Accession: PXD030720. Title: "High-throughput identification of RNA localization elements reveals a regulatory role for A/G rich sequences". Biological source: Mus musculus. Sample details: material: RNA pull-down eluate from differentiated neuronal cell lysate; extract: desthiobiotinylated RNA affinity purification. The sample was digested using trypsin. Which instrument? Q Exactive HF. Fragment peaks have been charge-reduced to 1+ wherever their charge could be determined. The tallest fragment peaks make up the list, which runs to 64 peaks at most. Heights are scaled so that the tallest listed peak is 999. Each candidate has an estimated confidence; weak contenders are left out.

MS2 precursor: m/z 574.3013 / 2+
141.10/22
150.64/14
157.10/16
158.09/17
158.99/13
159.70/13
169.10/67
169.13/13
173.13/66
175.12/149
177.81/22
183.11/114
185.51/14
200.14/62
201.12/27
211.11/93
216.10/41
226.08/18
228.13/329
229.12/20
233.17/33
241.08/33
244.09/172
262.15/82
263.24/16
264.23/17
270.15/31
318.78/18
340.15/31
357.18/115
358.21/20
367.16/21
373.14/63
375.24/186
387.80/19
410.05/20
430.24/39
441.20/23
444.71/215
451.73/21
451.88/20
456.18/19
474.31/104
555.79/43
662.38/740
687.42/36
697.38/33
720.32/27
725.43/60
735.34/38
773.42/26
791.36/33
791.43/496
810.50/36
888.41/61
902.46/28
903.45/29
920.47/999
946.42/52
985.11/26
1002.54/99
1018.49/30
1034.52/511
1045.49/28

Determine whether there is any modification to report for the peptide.
No, none.

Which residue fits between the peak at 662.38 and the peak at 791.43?
Subtraction gives 129.05, which matches the residue mass of glutamate (E) (129.04).

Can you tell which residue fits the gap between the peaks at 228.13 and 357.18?
Peak-to-peak difference 129.05; matches glutamate (E), residue mass 129.04.

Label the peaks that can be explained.
mz,ion
158.09,y1-NH3
173.13,internal TV-CO
175.12,y1
183.11,internal TV-H2O
200.14,a2
201.12,internal TV
211.11,b2-NH3
216.10,internal NE-CO
226.08,internal NE-H2O
228.13,b2
244.09,internal NE
262.15,y2
340.15,b3-NH3
357.18,b3
358.21,y3-NH3
373.14,internal NEE
375.24,y3
451.73,y8-H2O^2
474.31,y4
662.38,y6
773.42,y7-H2O
791.43,y7
902.46,y8-H2O
903.45,y8-NH3
920.47,y8
1034.52,y9

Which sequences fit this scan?
INEESTVISR
Confidence: 99%
Other possibilities: none found

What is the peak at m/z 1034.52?
Identity of m/z 1034.52: y9 - the last 9 residues (NEESTVISR), charge 1+.